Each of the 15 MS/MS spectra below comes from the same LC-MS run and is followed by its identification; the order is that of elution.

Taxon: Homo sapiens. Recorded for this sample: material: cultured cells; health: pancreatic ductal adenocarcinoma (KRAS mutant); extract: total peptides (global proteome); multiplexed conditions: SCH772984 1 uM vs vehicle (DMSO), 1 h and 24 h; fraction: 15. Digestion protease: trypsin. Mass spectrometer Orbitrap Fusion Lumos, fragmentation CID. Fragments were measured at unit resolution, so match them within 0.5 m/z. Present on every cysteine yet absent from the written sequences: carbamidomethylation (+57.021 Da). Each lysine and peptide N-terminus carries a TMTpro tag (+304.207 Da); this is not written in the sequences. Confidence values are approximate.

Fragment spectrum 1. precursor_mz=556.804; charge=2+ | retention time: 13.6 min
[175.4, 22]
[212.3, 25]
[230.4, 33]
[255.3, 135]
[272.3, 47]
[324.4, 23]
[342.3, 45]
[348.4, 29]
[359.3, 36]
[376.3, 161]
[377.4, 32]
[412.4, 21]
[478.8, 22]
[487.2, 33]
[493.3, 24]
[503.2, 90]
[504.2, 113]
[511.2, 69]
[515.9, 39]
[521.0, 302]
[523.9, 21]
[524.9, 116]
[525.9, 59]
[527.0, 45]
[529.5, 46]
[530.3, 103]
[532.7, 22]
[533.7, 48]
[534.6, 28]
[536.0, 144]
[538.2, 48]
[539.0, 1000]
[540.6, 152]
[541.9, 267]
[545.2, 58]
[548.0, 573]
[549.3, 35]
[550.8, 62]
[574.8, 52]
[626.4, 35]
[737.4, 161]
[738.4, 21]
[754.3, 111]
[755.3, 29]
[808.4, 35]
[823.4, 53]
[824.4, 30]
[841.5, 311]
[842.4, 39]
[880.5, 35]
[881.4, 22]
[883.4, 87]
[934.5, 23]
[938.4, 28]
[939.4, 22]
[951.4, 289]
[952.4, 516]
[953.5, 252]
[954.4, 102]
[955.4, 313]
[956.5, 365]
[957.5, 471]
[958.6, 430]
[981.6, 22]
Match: AYSQSPR [0.99]
Intensity explained: 37%
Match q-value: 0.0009
Source protein: USP6 N-terminal-like protein (USP6NL, Q92738)
Protein positions: 572-578
Species: Homo sapiens
Precursor neutral mass: 1111.593 Da
Fragment annotation:
* 539.0 = b2
* 548.0 = precursor-H2O^2
* 841.5 = b5
* 737.4 = y6
* 376.3 = b1
* 255.3 = y2-NH3
* 754.3 = b4
* 511.2 = a2
* 823.4 = b5-H2O
* 272.3 = y2
* 342.3 = y3-NH3
* 842.4 = b5+i
* 359.3 = y3
* 626.4 = b3
* 487.2 = y4
* 377.4 = b1+i
* 755.3 = b4+i
* 348.4 = a1
* 738.4 = y6+i

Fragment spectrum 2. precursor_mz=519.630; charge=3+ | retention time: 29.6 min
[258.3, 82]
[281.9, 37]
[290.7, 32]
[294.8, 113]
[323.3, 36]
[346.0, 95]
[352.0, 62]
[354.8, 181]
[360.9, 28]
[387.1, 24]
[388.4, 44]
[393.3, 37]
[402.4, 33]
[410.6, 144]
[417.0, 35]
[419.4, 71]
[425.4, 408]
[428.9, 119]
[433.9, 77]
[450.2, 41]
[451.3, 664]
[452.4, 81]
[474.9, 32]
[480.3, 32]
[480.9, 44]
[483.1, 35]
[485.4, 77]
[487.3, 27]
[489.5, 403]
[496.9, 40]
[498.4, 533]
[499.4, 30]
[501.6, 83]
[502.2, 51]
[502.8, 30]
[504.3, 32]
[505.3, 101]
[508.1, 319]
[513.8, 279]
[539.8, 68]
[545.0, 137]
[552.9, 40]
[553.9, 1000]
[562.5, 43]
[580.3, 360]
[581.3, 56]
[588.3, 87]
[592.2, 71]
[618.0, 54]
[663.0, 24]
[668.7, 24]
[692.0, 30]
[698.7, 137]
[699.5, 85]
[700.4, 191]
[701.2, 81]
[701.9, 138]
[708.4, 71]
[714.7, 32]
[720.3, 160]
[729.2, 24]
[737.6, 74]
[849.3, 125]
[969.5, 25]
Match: SISQEQEK [0.99]
Intensity explained: 53%
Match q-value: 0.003
Source protein: TBC1 domain family member 15 (TBC1D15, Q8TC07)
Protein positions: 392-399
Species: Homo sapiens
Precursor neutral mass: 1555.868 Da
Fragment annotation:
* 553.9 = b7^2
* 451.3 = y1
* 425.4 = b5^2
* 489.5 = b6^2
* 580.3 = y2
* 513.8 = precursor-H2O^3
* 354.8 = y3^2
* 720.3 = b4
* 849.3 = b5
* 505.3 = b2
* 452.4 = y1+i
* 592.2 = b3
* 419.4 = y4^2
* 708.4 = y3
* 581.3 = y2+i
* 487.3 = b2-H2O

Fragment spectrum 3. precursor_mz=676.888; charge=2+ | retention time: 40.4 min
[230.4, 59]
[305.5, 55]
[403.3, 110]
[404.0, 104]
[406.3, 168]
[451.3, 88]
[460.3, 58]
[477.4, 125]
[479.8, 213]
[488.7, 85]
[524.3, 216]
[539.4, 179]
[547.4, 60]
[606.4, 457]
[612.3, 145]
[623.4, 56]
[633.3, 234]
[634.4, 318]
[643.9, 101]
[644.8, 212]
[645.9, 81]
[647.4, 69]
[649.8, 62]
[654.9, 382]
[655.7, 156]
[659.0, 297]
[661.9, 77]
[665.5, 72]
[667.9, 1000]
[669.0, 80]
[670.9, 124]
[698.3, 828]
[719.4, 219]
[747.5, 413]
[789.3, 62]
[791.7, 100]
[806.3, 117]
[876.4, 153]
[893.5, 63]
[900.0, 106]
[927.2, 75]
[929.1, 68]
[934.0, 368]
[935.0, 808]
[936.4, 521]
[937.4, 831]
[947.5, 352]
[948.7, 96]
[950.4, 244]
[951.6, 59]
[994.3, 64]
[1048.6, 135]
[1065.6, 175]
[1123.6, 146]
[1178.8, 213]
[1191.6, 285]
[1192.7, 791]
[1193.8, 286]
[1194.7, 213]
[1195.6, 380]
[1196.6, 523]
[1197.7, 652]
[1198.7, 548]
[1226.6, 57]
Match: TAEISSTALR [0.99]
Intensity explained: 25%
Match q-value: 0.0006
Source protein: Inositol hexakisphosphate and diphosphoinositol-pentakisphosphate kinase 2 (PPIP5K2, O43314)
Protein positions: 1161-1170
Species: Homo sapiens
Precursor neutral mass: 1351.761 Da
Fragment annotation:
* 667.9 = precursor-H2O^2
* 606.4 = b3
* 747.5 = y7
* 947.5 = y9
* 634.4 = y6
* 719.4 = b4
* 1178.8 = b9
* 1065.6 = b8
* 406.3 = b1
* 876.4 = y8
* 477.4 = b2
* 948.7 = y9+i
* 893.5 = b6
* 547.4 = y5
* 460.3 = y4

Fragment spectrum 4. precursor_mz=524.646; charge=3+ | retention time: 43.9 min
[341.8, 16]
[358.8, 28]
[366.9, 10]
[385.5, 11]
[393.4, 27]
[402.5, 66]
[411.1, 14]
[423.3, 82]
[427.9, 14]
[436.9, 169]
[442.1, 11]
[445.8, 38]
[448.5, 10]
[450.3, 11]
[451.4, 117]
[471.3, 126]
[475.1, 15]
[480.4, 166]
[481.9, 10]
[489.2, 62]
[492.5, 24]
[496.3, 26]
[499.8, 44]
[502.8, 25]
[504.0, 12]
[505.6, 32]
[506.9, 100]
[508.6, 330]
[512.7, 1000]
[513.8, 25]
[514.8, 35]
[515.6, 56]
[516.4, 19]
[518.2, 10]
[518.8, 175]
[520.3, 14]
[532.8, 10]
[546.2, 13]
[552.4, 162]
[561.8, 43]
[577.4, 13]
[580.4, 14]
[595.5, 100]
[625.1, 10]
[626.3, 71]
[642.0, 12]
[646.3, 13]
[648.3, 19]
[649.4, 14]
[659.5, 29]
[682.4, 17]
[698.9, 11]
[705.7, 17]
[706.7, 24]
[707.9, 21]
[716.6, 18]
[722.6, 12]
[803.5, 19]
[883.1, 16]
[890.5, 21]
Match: QILGSSSSGK [0.99]
Intensity explained: 39%
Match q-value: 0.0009
Source protein: Putative pre-mRNA-splicing factor ATP-dependent RNA helicase DHX32 (DHX32, Q7L7V1)
Protein positions: 390-399
Species: Homo sapiens
Precursor neutral mass: 1570.916 Da
Fragment annotation:
* 508.6 = y2
* 518.8 = precursor-H2O^3
* 436.9 = b6-H2O^2
* 480.4 = b7-H2O^2
* 552.4 = b9-H2O^2
* 451.4 = y1
* 595.5 = y3
* 402.5 = b5^2
* 445.8 = b6^2
* 659.5 = b3
* 393.4 = b5-H2O^2
* 890.5 = b6

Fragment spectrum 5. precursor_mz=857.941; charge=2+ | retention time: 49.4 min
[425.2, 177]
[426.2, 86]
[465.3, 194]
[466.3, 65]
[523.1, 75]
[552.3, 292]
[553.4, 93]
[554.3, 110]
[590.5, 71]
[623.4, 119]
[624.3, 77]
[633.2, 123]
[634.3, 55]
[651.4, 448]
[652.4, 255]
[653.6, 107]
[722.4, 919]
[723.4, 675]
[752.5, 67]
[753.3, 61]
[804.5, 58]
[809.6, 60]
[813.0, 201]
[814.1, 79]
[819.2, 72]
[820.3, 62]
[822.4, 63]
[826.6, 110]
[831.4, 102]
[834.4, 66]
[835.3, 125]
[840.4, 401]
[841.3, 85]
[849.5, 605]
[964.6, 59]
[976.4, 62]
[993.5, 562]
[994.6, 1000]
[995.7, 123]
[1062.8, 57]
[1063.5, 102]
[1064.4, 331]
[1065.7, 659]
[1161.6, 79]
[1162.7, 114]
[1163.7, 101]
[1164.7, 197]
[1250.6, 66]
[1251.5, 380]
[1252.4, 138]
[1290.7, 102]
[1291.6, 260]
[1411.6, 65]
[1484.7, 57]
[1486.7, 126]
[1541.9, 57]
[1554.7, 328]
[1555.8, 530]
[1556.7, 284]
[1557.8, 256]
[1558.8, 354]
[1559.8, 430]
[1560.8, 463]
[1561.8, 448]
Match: CSVAPGSVVEYSR [0.99]
Intensity explained: 28%
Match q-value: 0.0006
Source protein: Fucose-1-phosphate guanylyltransferase (FPGT, O14772)
Protein positions: 424-436
Species: Homo sapiens
Precursor neutral mass: 1713.867 Da
Fragment annotation:
* 722.4 = b4
* 993.5 = y9
* 651.4 = b3
* 1064.4 = y10
* 552.3 = b2
* 465.3 = b1
* 425.2 = y3
* 633.2 = b3-H2O
* 623.4 = a3
* 554.3 = y4
* 1290.7 = b10
* 1163.7 = y11
* 553.4 = b2+i
* 1161.6 = b9
* 752.5 = y6
* 1250.6 = y12
* 466.3 = b1+i
* 822.4 = y7-NH3
* 1062.8 = b8

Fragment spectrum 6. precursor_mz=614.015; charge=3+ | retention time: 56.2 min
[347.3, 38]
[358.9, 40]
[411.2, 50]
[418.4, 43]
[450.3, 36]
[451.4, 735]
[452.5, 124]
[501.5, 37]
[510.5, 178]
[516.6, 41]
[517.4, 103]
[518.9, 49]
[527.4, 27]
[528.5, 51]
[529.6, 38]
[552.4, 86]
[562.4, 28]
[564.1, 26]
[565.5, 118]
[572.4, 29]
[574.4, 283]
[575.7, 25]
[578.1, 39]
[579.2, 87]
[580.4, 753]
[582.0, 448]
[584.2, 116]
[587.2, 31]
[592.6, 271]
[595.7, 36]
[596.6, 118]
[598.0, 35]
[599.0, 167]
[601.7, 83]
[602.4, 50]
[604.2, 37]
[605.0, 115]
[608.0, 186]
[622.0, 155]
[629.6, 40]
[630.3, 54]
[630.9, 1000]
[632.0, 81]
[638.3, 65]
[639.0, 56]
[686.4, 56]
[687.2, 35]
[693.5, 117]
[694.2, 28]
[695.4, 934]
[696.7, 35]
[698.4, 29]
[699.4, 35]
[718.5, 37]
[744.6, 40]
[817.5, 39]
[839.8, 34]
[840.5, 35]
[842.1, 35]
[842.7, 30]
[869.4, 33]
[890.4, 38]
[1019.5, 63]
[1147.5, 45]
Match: IVSNGDEQLEK [0.99]
Intensity explained: 62%
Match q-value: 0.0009
Source protein: Rab GTPase-activating protein 1-like (RABGAP1L, Q5R372)
Protein positions: 47-57
Species: Homo sapiens
Precursor neutral mass: 1839.023 Da
Fragment annotation:
* 630.9 = b9^2
* 695.4 = b10^2
* 580.4 = y2
* 451.4 = y1
* 574.4 = b8^2
* 608.0 = precursor-H2O^3
* 510.5 = b7^2
* 622.0 = b9-H2O^2
* 452.5 = y1+i
* 565.5 = b8-H2O^2
* 693.5 = y3
* 517.4 = b2
* 1019.5 = b7
* 1147.5 = b8
* 418.4 = b1
* 718.5 = b4

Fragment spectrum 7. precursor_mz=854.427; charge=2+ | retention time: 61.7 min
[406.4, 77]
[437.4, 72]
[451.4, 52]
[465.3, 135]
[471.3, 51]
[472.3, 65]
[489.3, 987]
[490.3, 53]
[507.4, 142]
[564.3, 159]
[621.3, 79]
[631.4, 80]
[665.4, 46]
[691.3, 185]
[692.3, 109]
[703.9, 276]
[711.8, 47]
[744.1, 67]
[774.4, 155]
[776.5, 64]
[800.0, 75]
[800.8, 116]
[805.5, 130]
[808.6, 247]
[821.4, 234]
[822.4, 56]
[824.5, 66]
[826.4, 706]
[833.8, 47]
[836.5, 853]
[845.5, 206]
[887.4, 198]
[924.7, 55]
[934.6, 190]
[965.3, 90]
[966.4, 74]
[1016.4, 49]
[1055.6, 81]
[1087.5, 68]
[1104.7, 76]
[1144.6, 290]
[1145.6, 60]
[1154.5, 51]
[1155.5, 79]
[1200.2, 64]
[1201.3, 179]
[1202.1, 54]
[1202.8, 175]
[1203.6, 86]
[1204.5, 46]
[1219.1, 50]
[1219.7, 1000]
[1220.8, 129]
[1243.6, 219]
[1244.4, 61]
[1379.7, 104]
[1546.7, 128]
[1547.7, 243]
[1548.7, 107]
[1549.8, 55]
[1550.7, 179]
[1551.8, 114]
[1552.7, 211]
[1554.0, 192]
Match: CVGAELGLDCPGR [0.99]
Intensity explained: 45%
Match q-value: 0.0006
Source protein: Uridine phosphorylase 1 (UPP1, Q16831)
Protein positions: 71-83
Species: Homo sapiens
Precursor neutral mass: 1706.839 Da
Fragment annotation:
* 1219.7 = b9
* 489.3 = y4
* 1144.6 = y11
* 821.4 = b5
* 1243.6 = y12
* 845.5 = precursor-H2O^2
* 887.4 = y8
* 934.6 = b6
* 564.3 = b2
* 774.4 = y7
* 465.3 = b1
* 1220.8 = b9+i
* 1379.7 = b10
* 621.3 = b3
* 1104.7 = b8
* 437.4 = a1
* 1087.5 = y10
* 472.3 = y4-NH3
* 1244.4 = y12+i
* 1145.6 = y11+i
* 822.4 = b5+i
* 490.3 = y4+i
* 471.3 = y4-H2O
* 1016.4 = y9

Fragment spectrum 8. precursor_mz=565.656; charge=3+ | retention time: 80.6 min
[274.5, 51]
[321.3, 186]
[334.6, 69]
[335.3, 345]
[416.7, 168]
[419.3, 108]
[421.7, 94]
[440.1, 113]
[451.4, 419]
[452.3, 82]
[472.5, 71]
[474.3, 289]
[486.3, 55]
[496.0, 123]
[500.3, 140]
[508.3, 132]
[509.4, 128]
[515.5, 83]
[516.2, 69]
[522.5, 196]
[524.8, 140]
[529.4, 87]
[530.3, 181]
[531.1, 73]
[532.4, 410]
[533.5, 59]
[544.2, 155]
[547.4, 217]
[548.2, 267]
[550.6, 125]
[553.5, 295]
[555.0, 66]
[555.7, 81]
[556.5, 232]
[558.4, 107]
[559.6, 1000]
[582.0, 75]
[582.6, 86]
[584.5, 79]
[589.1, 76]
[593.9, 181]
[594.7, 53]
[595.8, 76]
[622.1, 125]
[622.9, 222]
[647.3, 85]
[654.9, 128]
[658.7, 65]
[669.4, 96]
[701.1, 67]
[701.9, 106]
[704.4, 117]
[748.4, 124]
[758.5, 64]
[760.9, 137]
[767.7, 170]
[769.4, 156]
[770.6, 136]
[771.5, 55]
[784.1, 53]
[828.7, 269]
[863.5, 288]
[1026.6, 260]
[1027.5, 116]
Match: NLHYDTFLVIR [0.99]
Intensity explained: 41%
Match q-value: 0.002
Source protein: VIP36-like protein (LMAN2L, Q9H0V9)
Protein positions: 206-216
Species: Homo sapiens
Precursor neutral mass: 1693.946 Da
Fragment annotation:
* 559.6 = precursor-H2O^3
* 532.4 = b2
* 335.3 = b3^2
* 474.3 = b5^2
* 863.5 = y7
* 1026.6 = y8
* 416.7 = b4^2
* 524.8 = b6^2
* 500.3 = y4
* 760.9 = b10^2
* 654.9 = b8^2
* 748.4 = y6
* 704.4 = b9^2
* 1027.5 = y8+i
* 419.3 = b1
* 669.4 = b3
* 582.6 = y9^2
* 647.3 = y5
* 533.5 = b2+i

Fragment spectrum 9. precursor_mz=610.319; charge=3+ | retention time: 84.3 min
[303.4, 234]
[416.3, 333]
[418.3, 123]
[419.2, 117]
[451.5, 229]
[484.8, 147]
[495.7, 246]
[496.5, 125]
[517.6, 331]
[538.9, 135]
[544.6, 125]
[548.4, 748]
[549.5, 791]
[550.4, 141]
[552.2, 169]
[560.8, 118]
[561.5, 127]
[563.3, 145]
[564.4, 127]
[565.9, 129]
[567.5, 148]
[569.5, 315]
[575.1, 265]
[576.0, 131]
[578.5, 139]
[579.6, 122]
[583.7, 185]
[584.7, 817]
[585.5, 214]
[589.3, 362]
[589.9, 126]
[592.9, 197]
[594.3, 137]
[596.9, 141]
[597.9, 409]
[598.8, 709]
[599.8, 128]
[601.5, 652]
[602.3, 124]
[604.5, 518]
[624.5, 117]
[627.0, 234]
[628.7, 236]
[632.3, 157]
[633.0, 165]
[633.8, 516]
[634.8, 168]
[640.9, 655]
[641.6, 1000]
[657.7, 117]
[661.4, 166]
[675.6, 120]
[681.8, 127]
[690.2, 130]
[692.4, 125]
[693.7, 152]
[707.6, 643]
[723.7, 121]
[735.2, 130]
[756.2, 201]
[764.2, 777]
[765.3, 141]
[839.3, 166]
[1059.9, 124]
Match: LVSQEEM[+15.9949]EFIQR [0.90]
Intensity explained: 27%
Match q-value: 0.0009
Source protein: Alpha-ketoglutarate dehydrogenase component 4 (KGD4, P82909)
Protein positions: 88-99
Species: Homo sapiens
Precursor neutral mass: 1827.935 Da
Fragment annotation:
* 549.5 = y8^2
* 764.2 = b10^2
* 707.6 = b9^2
* 633.8 = b8^2
* 416.3 = y3
* 517.6 = b2
* 569.5 = b7^2
* 303.4 = y2
* 839.3 = y6
* 484.8 = y7^2
* 563.3 = y4
* 692.4 = y5
* 418.3 = b1

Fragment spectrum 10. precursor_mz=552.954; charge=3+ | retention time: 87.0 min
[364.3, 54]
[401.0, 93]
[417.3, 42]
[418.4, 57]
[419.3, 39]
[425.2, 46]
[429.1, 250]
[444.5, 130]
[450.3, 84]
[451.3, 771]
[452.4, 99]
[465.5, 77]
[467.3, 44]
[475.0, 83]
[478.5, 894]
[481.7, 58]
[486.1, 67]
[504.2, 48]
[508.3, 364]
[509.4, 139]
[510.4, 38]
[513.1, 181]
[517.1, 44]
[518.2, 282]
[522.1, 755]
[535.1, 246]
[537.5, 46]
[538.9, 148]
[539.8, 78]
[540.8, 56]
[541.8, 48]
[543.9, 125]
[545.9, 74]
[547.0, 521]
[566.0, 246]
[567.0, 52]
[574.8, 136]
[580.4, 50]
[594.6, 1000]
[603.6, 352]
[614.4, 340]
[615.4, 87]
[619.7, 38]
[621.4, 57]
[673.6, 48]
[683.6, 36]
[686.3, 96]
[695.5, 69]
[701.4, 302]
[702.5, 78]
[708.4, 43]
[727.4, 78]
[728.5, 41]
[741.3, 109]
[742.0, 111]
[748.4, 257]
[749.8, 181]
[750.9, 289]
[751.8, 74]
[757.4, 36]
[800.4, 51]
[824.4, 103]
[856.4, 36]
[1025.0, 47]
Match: NFEEFFNLHR [0.99]
Intensity explained: 13%
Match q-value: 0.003
Source protein: Interferon-induced GTP-binding protein Mx1 (MX1, P20591)
Protein positions: 491-500
Species: Homo sapiens
Precursor neutral mass: 1655.840 Da
Fragment annotation:
* 547.0 = precursor-H2O^3
* 566.0 = b2
* 538.9 = y4
* 742.0 = b9^2
* 686.3 = y5
* 486.1 = b5^2
* 481.7 = y7^2
* 567.0 = b2+i
* 619.7 = y9^2

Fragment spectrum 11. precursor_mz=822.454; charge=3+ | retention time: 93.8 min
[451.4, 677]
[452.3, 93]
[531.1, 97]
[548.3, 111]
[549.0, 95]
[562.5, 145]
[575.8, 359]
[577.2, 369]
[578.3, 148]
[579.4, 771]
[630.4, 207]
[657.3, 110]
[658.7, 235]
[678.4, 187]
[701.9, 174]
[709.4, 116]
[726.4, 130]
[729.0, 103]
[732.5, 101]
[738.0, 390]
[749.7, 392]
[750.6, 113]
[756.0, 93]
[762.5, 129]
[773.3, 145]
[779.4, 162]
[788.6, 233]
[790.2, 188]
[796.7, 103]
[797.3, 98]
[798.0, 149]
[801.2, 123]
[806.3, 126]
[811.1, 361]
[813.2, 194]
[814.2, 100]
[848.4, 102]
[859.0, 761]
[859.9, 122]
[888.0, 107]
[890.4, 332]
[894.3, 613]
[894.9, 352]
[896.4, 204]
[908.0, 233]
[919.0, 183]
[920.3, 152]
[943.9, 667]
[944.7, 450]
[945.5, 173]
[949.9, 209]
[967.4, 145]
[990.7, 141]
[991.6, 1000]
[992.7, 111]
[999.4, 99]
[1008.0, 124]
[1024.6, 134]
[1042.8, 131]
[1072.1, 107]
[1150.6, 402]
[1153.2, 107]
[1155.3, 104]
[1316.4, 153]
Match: VLDCGAAPGAWSQVAVQK [0.85]
Intensity explained: 46%
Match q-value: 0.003
Source protein: rRNA methyltransferase 2, mitochondrial (MRM2, Q9UI43)
Protein positions: 76-93
Species: Homo sapiens
Precursor neutral mass: 2464.340 Da
Fragment annotation:
* 991.6 = b7
* 579.4 = y2
* 859.0 = b14^2
* 451.4 = y1
* 943.9 = b16^2
* 894.3 = b15^2
* 749.7 = y4
* 738.0 = y11^2
* 678.4 = y3
* 701.9 = b11^2
* 920.3 = b6
* 562.5 = y2-NH3
* 773.3 = y12^2
* 1008.0 = b17^2
* 750.6 = y4+i
* 992.7 = b7+i
* 848.4 = y5
* 732.5 = y4-NH3
* 452.3 = y1+i

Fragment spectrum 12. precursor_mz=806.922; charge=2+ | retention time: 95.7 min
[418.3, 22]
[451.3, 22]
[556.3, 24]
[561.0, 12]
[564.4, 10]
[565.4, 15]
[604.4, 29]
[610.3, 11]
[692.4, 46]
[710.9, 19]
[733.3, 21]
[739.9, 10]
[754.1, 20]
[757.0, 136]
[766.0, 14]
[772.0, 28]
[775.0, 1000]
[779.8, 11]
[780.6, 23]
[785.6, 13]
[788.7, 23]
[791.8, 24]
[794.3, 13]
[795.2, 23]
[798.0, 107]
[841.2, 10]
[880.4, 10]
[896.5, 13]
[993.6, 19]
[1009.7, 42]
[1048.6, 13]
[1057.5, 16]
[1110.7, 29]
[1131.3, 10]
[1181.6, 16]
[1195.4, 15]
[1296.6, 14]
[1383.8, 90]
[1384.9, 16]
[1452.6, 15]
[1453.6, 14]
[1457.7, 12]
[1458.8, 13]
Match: IM[+15.9949]YLSEAYFR [0.90]
Intensity explained: 10%
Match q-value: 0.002
Source protein: Sulfide:quinone oxidoreductase, mitochondrial (SQOR, Q9Y6N5)
Protein positions: 208-217
Species: Homo sapiens
Precursor neutral mass: 1611.829 Da
Fragment annotation:
* 798.0 = precursor-H2O^2
* 1110.7 = b7-H2O
* 556.3 = y4
* 418.3 = b1
* 1057.5 = b6

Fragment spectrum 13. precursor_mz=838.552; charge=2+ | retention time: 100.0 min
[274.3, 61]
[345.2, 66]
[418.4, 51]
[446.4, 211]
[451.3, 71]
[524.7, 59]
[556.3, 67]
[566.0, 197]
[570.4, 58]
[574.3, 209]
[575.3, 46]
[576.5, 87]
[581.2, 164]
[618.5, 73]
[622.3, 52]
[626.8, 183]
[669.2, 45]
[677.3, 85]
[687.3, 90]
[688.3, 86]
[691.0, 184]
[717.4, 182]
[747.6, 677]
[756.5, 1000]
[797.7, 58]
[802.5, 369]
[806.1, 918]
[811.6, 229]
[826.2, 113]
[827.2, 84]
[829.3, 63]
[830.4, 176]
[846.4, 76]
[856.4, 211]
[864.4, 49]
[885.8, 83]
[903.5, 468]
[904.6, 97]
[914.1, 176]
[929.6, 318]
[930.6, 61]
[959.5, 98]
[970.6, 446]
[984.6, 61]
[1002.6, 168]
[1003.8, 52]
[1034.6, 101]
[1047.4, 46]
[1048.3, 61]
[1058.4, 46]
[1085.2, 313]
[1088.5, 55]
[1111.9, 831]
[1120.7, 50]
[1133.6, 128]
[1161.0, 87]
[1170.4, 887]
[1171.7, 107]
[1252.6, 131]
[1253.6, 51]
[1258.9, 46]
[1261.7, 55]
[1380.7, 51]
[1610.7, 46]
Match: LSLVLVPAQK [0.90]
Intensity explained: 17%
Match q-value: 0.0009
Source protein: CUB domain-containing protein 1 (CDCP1, Q9H5V8)
Protein positions: 457-466
Species: Homo sapiens
Precursor neutral mass: 1675.089 Da
Fragment annotation:
* 747.6 = y4
* 929.6 = b6
* 717.4 = b4
* 830.4 = b5
* 1171.7 = y8
* 959.5 = y6
* 846.4 = y5
* 618.5 = b3
* 451.3 = y1
* 930.6 = b6+i
* 418.4 = b1
* 1058.4 = y7
* 1258.9 = y9

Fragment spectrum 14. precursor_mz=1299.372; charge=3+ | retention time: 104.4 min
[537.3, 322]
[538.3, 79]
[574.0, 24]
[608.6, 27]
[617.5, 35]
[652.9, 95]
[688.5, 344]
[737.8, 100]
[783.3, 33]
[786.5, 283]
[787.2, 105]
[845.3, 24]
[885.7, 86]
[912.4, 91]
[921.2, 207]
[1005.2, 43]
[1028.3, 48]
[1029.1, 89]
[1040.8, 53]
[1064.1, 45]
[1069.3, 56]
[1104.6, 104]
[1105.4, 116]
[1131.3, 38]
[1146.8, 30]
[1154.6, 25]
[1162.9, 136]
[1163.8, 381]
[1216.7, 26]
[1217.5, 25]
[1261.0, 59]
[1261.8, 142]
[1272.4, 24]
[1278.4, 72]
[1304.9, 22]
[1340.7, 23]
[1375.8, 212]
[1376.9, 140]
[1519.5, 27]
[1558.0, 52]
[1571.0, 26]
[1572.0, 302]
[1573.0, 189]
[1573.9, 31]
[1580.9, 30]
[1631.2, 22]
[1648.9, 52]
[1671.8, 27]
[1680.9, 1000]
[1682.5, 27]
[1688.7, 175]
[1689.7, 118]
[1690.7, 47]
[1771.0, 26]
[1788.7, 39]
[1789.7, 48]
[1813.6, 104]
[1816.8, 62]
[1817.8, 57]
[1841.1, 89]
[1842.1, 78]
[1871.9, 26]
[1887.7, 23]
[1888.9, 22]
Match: KPAAGLSAAPVPTAPAAGAPLM[+15.9949]DFGNDFVPPAPR [0.90]
Intensity explained: 69%
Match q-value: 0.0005
Source protein: Reticulon-4 (RTN4, Q9NQC3)
Protein positions: 58-91
Species: Homo sapiens
Precursor neutral mass: 3895.094 Da
Fragment annotation:
* 1680.9 = b29^2
* 688.5 = b9^2
* 537.3 = y5
* 1572.0 = b11
* 786.5 = b11^2
* 1375.8 = b9 or y28^2
* 921.2 = b14^2
* 1573.0 = b11+i
* 1688.7 = y15
* 1162.9 = y23^2
* 1689.7 = y15+i
* 1104.6 = b19^2
* 652.9 = b8^2
* 1841.1 = b14
* 885.7 = b13^2
* 538.3 = y5+i
* 1842.1 = b14+i
* 1816.8 = y17
* 1261.0 = y25^2
* 1817.8 = y17+i
* 1069.3 = b18^2
* 1040.8 = b17^2
* 1064.1 = y21^2
* 1005.2 = b16^2
* 617.5 = b7^2
* 783.3 = y7
* 1146.8 = b6
* 1216.7 = y11
* 1217.5 = y11+i
* 574.0 = b6^2
* 1887.7 = y18
* 1340.7 = b23^2
* 1304.9 = b8
* 1888.9 = y18+i

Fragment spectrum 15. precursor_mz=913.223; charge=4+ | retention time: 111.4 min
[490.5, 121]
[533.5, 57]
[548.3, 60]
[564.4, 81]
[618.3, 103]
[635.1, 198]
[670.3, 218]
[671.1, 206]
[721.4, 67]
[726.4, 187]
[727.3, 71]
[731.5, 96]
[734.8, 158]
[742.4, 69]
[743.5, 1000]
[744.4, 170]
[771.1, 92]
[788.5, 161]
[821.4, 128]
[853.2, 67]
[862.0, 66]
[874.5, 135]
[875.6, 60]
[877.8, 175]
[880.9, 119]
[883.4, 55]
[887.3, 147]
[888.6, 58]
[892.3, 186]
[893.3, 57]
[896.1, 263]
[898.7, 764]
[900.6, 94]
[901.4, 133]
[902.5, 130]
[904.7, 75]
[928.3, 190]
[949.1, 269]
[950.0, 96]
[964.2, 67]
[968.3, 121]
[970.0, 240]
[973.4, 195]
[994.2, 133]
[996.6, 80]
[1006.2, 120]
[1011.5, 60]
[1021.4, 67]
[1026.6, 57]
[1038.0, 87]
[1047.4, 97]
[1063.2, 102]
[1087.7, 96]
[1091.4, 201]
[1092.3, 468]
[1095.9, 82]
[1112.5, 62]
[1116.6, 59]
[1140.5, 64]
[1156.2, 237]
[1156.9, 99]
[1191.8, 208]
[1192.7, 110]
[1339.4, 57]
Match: VEPIPWNQAEGDLTPDEVVALVGQGLQEGER [0.99]
Intensity explained: 41%
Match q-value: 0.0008
Source protein: Adenosine deaminase (ADA, P00813)
Protein positions: 112-142
Species: Homo sapiens
Precursor neutral mass: 3648.863 Da
Fragment annotation:
* 743.5 = b4
* 898.7 = y17^2
* 949.1 = y18^2
* 1156.2 = y22^2
* 1191.8 = y23^2
* 1091.4 = y21^2
* 973.4 = y9
* 744.4 = b4+i
* 788.5 = y7
* 490.5 = y4
* 618.3 = y5
* 1063.2 = y20^2
* 731.5 = y6
* 996.6 = y19-H2O^2
* 1140.5 = b7
* 533.5 = b2
* 1026.6 = b6
* 1339.4 = b22^2